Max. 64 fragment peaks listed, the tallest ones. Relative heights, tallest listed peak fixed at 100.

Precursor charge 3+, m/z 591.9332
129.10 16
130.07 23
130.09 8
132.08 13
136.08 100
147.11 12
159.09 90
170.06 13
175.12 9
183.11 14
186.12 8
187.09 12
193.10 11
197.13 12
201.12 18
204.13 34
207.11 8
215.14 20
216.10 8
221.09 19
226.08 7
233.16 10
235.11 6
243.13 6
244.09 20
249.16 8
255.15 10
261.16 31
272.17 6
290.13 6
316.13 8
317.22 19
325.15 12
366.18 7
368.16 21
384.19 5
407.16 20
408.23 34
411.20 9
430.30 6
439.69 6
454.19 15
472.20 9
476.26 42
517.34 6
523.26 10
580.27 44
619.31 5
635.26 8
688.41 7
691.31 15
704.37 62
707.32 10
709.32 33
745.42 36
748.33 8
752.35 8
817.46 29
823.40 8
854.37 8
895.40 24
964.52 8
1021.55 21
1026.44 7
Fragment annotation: 147.11 (y1); 204.13 (y2); 261.16 (y3); 408.23 (y4); 523.26 (y5); 580.27 (y6); 709.32 (y7); 895.40 (y8); 1026.44 (y9); 472.20 (b4); 635.26 (b5); 129.10 (y1-H2O); 130.09 (y1-NH3); 186.12 (y2-H2O); 691.31 (y7-H2O); 439.69 (y8-NH3 2+); 707.32 (y12-H2O 2+); 325.15 (b3-H2O); 454.19 (b4-H2O); 201.12 (a2); 216.10 (int. NE-CO); 226.08 (int. NE-H2O); 244.09 (int. NE); 316.13 (int. WE); 407.16 (int. NEY); 136.08 (Y immonium); 159.09 (W immonium)
Candidates, best first:
* EVNEYLMWEGDFGGK | confident, 98%
Modifications: none
Chemical formula: C80H112N18O26S
Monoisotopic mass: 1772.7716 Da
Mass error: +3.5 ppm
Intensity explained: 54%
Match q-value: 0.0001
Order not shown by the fragments: E1-E4
Further peaks fit a co-eluting peptide: YGFILDGFPR/2 at m/z 592.81, with 175.12 (y1); 221.09 (b2); 272.17 (y2); 368.16 (b3); 476.26 (y4); 704.37 (y6); 817.46 (y7); 964.52 (y8); 1021.55 (y9)

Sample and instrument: Protease used: trypsin. For these spectra the fragmentation method was HCD.